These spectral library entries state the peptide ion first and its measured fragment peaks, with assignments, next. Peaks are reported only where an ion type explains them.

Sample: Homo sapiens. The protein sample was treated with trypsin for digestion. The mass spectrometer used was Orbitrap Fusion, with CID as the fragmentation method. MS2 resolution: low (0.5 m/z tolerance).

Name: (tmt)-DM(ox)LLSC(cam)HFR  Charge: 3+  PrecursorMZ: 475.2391
310.19 9 y4++
322.26 17 y2
353.85 29 y5++
459.29 28 y3
469.31 70 parent-H2O+++
492.25 29 b2
540.25 7 y8++
551.79 12 b7++
605.29 78 b3
606.32 15 b3 M+1
619.22 28 y4
620.24 8 y4 M+1
625.45 11 b8++
706.30 100 y5
707.39 17 y5 M+1
718.30 19 b4
Estimated probability: 0.99